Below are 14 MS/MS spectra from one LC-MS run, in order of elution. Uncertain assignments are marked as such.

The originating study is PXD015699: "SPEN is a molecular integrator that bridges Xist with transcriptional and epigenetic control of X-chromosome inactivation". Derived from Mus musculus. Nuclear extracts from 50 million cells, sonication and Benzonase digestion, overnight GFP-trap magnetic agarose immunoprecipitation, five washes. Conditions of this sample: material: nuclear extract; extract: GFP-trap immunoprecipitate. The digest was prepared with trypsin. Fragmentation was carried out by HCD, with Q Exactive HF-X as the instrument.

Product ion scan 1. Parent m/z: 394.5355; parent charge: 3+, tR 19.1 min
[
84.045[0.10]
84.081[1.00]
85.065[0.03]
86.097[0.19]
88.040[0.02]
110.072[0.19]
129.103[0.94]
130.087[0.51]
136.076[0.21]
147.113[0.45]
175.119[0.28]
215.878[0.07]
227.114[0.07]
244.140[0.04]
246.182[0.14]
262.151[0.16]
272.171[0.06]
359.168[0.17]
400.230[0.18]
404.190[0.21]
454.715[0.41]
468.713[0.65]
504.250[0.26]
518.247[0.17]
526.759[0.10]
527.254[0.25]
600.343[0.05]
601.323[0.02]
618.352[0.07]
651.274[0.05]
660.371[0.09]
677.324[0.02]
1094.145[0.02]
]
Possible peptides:
- SRDYEREVK | confident
Mods: none; Monoisotopic mass: 1180.5836 Da; Error: +0.9 ppm; Protein: Lymphocyte-specific helicase (Hells, Q60848); Species: Mus musculus
Explained peaks: 84.045 is imm E-H2O, 84.081 is imm K-NH3, 88.040 is imm D, 129.103 is y1-H2O, 130.087 is y1-NH3, 136.076 is imm Y, 147.113 is y1, 227.114 is b2-NH3, 244.140 is b2, 246.182 is y2, 359.168 is b3, 404.190 is b6++, 468.713 is b7++, 518.247 is b8++, 651.274 is b5, 660.371 is y5

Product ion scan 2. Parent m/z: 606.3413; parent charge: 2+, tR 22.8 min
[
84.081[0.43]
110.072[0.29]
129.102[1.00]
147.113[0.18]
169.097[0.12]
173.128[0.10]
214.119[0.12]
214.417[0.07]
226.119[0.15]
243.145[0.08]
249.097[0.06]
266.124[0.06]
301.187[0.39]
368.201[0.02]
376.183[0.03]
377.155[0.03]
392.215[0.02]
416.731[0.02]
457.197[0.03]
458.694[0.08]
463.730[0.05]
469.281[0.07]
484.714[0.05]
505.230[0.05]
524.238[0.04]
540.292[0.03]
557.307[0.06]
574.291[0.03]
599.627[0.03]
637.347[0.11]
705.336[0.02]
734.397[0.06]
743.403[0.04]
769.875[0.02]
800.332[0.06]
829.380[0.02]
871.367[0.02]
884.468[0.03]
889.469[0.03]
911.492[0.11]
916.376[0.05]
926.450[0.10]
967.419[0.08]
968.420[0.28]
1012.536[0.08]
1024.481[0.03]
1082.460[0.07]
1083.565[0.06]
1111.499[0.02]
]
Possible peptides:
- KAAGGAVSTPAPGK | probable
Mods: none; Monoisotopic mass: 1210.6670 Da; Error: +0.9 ppm; Protein: Nucleolar and coiled-body phosphoprotein 1 (Nolc1, E9Q5C9); Species: Mus musculus
Explained peaks: 84.081 is imm K-NH3, 129.102 is y1-H2O, 147.113 is y1, 301.187 is y3, 469.281 is y5, 743.403 is b9, 884.468 is y10, 911.492 is b11, 1012.536 is y12, 1083.565 is y13

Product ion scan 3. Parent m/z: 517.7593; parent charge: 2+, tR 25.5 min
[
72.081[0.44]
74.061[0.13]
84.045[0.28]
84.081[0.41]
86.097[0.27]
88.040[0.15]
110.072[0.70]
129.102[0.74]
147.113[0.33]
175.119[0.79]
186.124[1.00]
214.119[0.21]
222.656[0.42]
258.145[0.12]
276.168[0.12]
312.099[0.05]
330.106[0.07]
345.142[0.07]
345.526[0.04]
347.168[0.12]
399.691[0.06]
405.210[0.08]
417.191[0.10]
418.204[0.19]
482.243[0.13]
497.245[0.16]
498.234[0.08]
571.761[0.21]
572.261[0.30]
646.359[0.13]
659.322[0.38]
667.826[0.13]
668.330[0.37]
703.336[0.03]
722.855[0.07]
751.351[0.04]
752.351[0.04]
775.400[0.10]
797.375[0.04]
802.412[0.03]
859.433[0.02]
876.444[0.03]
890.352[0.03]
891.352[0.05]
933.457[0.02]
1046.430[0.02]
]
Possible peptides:
- TGTEQLETR | confident
Mods: none; Monoisotopic mass: 1033.5040 Da; Error: +0.0 ppm; Protein: Breast cancer type 1 susceptibility protein homolog (Brca1, P48754); Species: Mus musculus
Explained peaks: 74.061 is a1, 84.045 is imm E-H2O, 86.097 is imm L/I, 175.119 is y1, 276.168 is y2, 405.210 is y3, 646.359 is y5, 775.400 is y6, 876.444 is y7

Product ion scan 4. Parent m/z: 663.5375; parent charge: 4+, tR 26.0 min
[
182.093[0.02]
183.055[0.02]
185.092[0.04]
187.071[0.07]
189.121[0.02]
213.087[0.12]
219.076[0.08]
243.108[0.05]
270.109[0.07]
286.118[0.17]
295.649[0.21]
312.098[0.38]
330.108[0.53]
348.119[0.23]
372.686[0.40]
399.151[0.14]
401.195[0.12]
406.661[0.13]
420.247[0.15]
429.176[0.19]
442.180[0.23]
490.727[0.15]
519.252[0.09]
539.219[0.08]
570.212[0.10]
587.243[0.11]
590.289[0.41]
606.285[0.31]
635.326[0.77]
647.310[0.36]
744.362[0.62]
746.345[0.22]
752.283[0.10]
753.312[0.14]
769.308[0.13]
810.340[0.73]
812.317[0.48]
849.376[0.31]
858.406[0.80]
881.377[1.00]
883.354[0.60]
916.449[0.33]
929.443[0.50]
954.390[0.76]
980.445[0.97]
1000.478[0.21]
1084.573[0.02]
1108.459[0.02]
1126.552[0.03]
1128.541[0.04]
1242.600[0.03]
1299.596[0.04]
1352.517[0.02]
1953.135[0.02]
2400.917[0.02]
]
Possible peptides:
- ASHGEGSGEAAPDGEGNQAAGGPGPGSSSR | confident
Mods: none; Monoisotopic mass: 2650.1240 Da; Error: -1.2 ppm; Protein: Flt3-interacting zinc finger protein 1 (Fiz1, Q9WTJ4); Species: Mus musculus
Explained peaks: 185.092 is int. PD-CO, 187.071 is int. GE, 213.087 is int. PD, 243.108 is int. NQ, 270.109 is int. PDG, 295.649 is y6++, 372.686 is y8++, 399.151 is int. PDGE, 401.195 is y9++, 406.661 is b9++, 442.180 is b10++, 539.219 is b6, 570.212 is int. PDGEGN, 590.289 is y6, 647.310 is y7, 744.362 is y8, 812.317 is b9, 849.376 is y19++, 858.406 is y10, 883.354 is b10, 929.443 is y11, 954.390 is b11, 1000.478 is y12, 1108.459 is b26++, 1128.541 is y13, 1299.596 is y15

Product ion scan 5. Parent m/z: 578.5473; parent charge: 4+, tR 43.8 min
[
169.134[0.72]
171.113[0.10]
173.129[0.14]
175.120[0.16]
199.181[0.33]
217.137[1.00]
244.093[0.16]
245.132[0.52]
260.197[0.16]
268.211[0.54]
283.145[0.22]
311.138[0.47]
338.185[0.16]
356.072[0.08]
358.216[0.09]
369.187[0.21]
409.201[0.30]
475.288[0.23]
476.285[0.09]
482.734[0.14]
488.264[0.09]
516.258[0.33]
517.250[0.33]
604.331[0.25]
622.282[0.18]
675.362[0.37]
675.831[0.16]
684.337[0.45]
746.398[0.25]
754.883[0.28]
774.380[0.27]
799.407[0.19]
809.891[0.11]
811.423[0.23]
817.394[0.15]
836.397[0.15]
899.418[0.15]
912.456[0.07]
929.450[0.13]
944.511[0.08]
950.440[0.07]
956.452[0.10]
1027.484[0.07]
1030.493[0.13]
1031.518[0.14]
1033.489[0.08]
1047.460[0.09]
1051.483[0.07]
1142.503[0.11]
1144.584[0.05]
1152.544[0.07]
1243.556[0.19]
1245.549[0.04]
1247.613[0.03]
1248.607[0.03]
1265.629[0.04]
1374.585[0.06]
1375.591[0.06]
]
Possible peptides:
- RDPFQESGLHLSPTAAEAKEK | probable
Mods: none; Monoisotopic mass: 2310.1604 Da; Error: -0.1 ppm; Protein: Na(+)/H(+) exchange regulatory cofactor NHE-RF2 (Nherf2, Q9JHL1); Species: Mus musculus
Explained peaks: 338.185 is y6++, 369.187 is b3, 475.288 is y4, 488.264 is a4, 516.258 is b4, 604.331 is y5, 675.362 is y6, 675.831 is b12-NH3++, 684.337 is b12++, 746.398 is y7, 774.380 is b14-H2O++, 809.891 is b15-H2O++, 899.418 is b8-H2O, 944.511 is y9, 1030.493 is b9, 1031.518 is y10

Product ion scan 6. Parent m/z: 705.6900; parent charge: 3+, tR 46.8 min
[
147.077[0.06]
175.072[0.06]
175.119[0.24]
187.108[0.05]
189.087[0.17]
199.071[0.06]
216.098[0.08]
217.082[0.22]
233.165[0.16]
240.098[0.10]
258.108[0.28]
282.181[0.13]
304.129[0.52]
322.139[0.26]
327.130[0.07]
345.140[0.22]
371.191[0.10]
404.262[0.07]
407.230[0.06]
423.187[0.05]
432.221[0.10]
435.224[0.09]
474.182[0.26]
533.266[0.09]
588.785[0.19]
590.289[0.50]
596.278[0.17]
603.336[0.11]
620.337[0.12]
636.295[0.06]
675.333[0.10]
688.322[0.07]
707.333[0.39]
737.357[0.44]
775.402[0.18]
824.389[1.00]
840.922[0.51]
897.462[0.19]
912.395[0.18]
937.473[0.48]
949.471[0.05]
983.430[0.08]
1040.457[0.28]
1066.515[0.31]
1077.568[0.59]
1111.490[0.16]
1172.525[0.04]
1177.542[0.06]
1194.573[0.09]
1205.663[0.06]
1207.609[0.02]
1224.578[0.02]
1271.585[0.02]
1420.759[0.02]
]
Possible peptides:
- SSFIMESQKPNVFSETRK | confident
Mods: none; Monoisotopic mass: 2114.0466 Da; Error: +0.7 ppm; Protein: Chromosome alignment-maintaining phosphoprotein 1 (Champ1, Q8K327); Species: Mus musculus
Explained peaks: 147.077 is a2, 175.072 is b2, 304.129 is b3-H2O, 322.139 is b3, 327.130 is int. ESQ-H2O, 345.140 is int. ESQ, 404.262 is y3, 407.230 is a4, 435.224 is b4, 603.336 is y10++, 620.337 is y5, 775.402 is y13++, 840.922 is y14++, 897.462 is y15++, 1077.568 is y9, 1205.663 is y10, 1420.759 is y12

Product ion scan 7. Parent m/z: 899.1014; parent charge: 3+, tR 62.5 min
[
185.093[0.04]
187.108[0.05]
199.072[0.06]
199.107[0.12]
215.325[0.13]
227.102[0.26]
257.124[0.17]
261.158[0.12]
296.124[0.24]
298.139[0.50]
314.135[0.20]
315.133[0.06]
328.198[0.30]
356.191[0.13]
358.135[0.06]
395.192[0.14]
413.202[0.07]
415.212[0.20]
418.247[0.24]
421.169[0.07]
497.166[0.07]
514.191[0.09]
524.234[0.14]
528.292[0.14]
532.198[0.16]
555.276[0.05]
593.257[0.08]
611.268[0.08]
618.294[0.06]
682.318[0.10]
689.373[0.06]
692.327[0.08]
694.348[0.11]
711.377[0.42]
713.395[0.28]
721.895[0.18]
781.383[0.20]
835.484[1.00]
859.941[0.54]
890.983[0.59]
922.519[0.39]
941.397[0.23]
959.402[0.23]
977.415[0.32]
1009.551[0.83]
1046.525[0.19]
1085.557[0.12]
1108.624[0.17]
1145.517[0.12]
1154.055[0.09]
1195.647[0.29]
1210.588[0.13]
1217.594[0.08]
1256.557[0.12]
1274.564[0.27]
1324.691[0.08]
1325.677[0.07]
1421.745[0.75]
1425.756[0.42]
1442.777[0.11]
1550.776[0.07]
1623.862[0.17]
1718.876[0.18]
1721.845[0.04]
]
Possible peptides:
- SSDGGQSTSGLPAEPESVSSPPILHMK | probable
Mods: none; Monoisotopic mass: 2694.2807 Da; Error: +0.6 ppm; Protein: MAX gene-associated protein (Mga, A2AWL7); Species: Mus musculus
Explained peaks: 185.093 is int. SP, 187.108 is int. SV, 199.107 is int. EP-CO, 227.102 is int. EP, 296.124 is int. PES-H2O, 298.139 is int. PAE, 314.135 is int. PES, 358.135 is int. DGGQ, 395.192 is int. PAEP, 413.202 is int. PESV, 415.212 is y3, 418.247 is y7++, 514.191 is b6-H2O, 524.234 is int. PAEPE, 528.292 is y4, 532.198 is b6, 611.268 is int. PAEPES, 711.377 is y13++, 835.484 is y7, 859.941 is y16++, 922.519 is y8, 959.402 is b11-H2O, 977.415 is b11, 1009.551 is y9, 1108.624 is y10, 1145.517 is b13, 1195.647 is y11, 1324.691 is y12, 1421.745 is y13, 1550.776 is y14, 1718.876 is y16

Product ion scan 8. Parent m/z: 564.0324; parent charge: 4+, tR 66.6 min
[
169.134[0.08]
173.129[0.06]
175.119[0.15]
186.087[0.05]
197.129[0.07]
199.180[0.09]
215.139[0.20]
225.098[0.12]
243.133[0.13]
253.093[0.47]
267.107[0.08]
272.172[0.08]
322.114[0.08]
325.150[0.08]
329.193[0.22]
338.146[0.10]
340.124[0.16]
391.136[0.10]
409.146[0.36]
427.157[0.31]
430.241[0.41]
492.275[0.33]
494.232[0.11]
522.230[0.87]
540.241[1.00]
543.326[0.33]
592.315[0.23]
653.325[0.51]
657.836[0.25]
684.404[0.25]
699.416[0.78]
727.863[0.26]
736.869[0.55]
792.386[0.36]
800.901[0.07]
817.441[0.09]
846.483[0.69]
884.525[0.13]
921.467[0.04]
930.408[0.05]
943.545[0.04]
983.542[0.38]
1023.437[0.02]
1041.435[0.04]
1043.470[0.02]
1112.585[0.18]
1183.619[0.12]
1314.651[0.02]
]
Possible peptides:
- DHSSLLQGTMAEHFGVLTGPR | confident
Mods: none; Monoisotopic mass: 2252.1008 Da; Error: -0.1 ppm; Protein: Regulation of nuclear pre-mRNA domain-containing protein 2 (Rprd2, Q6NXI6); Species: Mus musculus
Explained peaks: 175.119 is y1, 186.087 is int. QG, 197.129 is int. LT-H2O, 215.139 is int. LT, 225.098 is a2, 253.093 is b2, 267.107 is int. EH, 272.172 is y2, 322.114 is b3-H2O, 329.193 is y3, 338.146 is int. AEH, 340.124 is b3, 409.146 is b4-H2O, 427.157 is b4, 430.241 is y4, 492.275 is y9++, 522.230 is b5-H2O, 540.241 is b5, 543.326 is y5, 592.315 is y11++, 653.325 is b6, 657.836 is y12++, 699.416 is y7, 727.863 is y14-H2O++, 736.869 is y14++, 792.386 is y15-NH3++, 800.901 is y15++, 846.483 is y8, 983.542 is y9, 1112.585 is y10, 1183.619 is y11, 1314.651 is y12

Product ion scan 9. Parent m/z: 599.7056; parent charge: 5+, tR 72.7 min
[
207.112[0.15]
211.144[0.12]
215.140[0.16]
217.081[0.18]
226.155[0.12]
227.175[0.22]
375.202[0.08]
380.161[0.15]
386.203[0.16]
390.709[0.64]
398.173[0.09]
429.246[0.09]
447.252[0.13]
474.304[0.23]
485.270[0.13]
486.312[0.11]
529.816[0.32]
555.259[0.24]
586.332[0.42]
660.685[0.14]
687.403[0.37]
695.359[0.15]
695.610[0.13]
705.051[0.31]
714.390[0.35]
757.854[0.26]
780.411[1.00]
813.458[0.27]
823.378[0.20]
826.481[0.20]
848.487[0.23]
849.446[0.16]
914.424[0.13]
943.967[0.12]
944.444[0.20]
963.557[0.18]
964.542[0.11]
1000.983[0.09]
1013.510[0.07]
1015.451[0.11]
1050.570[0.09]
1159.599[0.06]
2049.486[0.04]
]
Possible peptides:
- TDEGRVLEDVREDMLETLIPKGEGHR | probable
Mods: none; Monoisotopic mass: 2993.4876 Da; Error: +1.3 ppm; Protein: G-patch domain and KOW motifs-containing protein (Gpkow, Q56A08); Species: Mus musculus
Explained peaks: 217.081 is b2, 386.203 is b7++, 390.709 is y7++, 447.252 is y8++, 555.259 is y5, 660.685 is y17+++, 757.854 is b13++, 780.411 is y7, 823.378 is b14++, 944.444 is b16++, 1015.451 is b9

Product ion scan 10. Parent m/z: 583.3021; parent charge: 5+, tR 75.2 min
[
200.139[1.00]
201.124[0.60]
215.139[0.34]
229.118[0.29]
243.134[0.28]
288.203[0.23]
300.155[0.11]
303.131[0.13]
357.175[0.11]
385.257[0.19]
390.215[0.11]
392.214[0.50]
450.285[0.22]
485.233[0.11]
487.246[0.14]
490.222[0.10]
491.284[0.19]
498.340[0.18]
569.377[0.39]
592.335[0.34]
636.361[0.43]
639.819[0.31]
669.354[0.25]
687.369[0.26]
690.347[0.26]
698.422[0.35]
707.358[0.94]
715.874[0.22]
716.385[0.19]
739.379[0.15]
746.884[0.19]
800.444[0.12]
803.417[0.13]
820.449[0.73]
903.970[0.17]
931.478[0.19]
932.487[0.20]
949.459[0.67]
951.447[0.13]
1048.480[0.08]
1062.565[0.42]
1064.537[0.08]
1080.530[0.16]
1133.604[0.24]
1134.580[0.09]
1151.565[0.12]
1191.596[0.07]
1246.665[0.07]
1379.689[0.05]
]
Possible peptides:
- NLEGANQHVSKELLDLAMQNAWFRK | probable
Mods: none; Monoisotopic mass: 2911.4763 Da; Error: -0.7 ppm; Protein: ATP-dependent RNA helicase DDX42 (Ddx42, Q810A7); Species: Mus musculus
Explained peaks: 200.139 is a2, 300.155 is int. LEG, 357.175 is b3, 450.285 is y3, 485.233 is b5, 636.361 is y4, 690.347 is y11++, 746.884 is y12++, 803.417 is y13++, 932.487 is y7-NH3, 1080.530 is y8, 1151.565 is y9, 1379.689 is y11
Likely interfering peptide: SLSSQLALELDTVGTSK, 3+, precursor 583.65. Ions: 201.124 is b2, 392.214 is y4, 491.284 is y5, 687.369 is b7, 707.358 is y7, 800.444 is b8, 1062.565 is y10, 1133.604 is y11

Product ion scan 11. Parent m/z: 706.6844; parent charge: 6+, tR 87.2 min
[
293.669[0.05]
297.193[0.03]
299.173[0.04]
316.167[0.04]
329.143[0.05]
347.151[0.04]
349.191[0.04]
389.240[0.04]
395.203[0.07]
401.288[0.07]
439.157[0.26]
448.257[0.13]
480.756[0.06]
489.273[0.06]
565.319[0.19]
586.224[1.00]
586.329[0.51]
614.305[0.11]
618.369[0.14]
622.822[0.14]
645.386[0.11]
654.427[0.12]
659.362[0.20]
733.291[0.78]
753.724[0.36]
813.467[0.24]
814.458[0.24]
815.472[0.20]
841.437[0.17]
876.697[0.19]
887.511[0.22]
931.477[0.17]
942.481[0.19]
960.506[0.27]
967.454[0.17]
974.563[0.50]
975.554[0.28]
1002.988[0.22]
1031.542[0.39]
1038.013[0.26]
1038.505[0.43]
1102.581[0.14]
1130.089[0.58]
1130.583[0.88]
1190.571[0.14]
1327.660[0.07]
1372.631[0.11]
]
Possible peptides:
- HGEDFFPTSNSLLHGTHVPSSEEIDRMVLDLEKQIEK | possible
Explained peaks: 389.240 is y3, 395.203 is int. GTHV, 439.157 is b4, 586.224 is b5, 645.386 is y5, 733.291 is b6, 753.724 is y19+++, 887.511 is y7, 1130.089 is y19++, 1130.583 is y19++ iso1
Likely interfering peptide: KFEAEILEAISSNSVVIIR, 3+, precursor 706.73. Ions: 401.288 is y3, 960.506 is b8, 974.563 is y9, 1031.542 is b9

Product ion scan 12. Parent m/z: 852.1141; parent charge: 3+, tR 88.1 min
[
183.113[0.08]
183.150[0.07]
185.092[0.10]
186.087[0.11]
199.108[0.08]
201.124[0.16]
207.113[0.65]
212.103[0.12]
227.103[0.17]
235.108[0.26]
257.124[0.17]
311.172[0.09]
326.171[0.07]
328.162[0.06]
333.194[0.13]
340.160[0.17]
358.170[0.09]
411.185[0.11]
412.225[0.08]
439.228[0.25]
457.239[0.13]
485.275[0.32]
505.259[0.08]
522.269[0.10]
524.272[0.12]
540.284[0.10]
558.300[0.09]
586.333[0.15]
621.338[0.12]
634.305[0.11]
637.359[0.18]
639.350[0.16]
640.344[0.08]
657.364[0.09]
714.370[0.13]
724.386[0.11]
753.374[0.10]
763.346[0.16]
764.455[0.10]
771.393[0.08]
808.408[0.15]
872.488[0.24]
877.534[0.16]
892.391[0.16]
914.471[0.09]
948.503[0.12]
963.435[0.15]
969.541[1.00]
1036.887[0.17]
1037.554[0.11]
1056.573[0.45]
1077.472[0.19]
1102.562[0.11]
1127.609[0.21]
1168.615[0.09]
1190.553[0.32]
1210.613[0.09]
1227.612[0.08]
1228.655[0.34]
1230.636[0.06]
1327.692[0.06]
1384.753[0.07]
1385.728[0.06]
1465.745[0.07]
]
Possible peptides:
- AGQTVTVWAANAGVTASPPTDLIWK | confident
Mods: none; Monoisotopic mass: 2553.3227 Da; Error: -0.9 ppm; Protein: Lamin-B1 (Lmnb1, P14733); Species: Mus musculus
Explained peaks: 183.113 is int. TV-H2O, 185.092 is int. SP, 186.087 is int. GQ, 199.108 is int. PT, 201.124 is int. TV, 257.124 is b3, 328.162 is int. AANA, 333.194 is y2, 340.160 is b4-H2O, 358.170 is b4, 411.185 is int. PPTD, 439.228 is b5-H2O, 457.239 is b5, 485.275 is y8++, 524.272 is int. PPTDL, 540.284 is b6-H2O, 637.359 is int. PPTDLI, 639.350 is b7-H2O, 657.364 is b7, 872.488 is y7, 914.471 is b9, 969.541 is y8, 1056.573 is y9, 1127.609 is y10, 1227.612 is b13, 1228.655 is y11, 1384.753 is y13

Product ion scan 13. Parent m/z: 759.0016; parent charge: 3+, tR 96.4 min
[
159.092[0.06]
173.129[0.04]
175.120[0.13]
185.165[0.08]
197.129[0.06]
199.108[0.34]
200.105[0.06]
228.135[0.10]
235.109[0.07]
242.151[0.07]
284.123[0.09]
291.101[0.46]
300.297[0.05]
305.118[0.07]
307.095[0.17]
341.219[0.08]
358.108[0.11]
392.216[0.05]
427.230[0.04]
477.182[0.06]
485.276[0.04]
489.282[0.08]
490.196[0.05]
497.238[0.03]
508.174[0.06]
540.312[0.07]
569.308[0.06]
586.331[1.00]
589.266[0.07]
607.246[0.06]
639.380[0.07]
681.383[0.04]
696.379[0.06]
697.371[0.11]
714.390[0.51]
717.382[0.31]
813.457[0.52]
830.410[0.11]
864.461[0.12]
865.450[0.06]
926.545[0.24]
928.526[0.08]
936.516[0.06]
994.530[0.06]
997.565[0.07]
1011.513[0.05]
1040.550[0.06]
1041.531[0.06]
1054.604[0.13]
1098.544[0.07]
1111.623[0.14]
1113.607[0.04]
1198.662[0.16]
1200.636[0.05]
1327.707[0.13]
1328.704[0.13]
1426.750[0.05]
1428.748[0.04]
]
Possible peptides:
- [-17.0265]-QMDFPGESSSQSFFPVESGTK | probable
Mods: cyclisation to pyroglutamate on the N-terminus; Monoisotopic mass: 2273.9787 Da; Error: +1.9 ppm
Explained peaks: 358.108 is b3, 392.216 is y4, 717.382 is y7, 864.461 is y8, 1011.513 is y9, 1098.544 is y10

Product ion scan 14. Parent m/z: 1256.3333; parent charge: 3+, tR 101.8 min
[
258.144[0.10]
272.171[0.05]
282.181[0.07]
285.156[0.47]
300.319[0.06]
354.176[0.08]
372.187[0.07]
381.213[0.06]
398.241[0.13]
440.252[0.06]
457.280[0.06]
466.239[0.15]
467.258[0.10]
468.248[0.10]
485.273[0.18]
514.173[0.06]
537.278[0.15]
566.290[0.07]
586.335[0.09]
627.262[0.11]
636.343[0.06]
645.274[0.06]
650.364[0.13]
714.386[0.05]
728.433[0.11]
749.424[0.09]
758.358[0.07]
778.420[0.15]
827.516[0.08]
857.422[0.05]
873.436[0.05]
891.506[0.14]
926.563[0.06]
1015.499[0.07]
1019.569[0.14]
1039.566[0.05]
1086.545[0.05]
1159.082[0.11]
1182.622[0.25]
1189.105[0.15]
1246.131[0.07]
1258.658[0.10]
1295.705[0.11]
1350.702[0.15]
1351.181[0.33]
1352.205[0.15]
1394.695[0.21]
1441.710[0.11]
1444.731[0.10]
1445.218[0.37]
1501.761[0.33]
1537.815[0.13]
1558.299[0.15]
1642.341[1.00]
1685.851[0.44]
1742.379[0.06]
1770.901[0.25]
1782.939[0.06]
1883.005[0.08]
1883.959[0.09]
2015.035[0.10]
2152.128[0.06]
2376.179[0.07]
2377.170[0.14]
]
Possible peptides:
- NIGLSPALLTSPINPQHMTMLNQLYQLQLAYQR | confident
Mods: none; Monoisotopic mass: 3765.9699 Da; Error: +2.2 ppm; Protein: Trinucleotide repeat-containing gene 6C protein (Tnrc6c, Q3UHC0); Species: Mus musculus
Explained peaks: 258.144 is int. GLS, 282.181 is int. PAL, 285.156 is b3, 381.213 is b4-NH3, 398.241 is b4, 457.280 is a5, 466.239 is y3, 467.258 is b5-H2O, 468.248 is b5-NH3, 485.273 is b5, 537.278 is y4, 636.343 is b7-NH3, 650.364 is y5, 749.424 is b8-NH3, 778.420 is y6, 891.506 is y7, 1019.569 is y8, 1182.622 is y9, 1295.705 is y10, 1350.702 is y22++, 1444.731 is y24++, 1537.815 is y12, 1883.005 is y15, 2376.179 is y19, 2377.170 is y19 iso1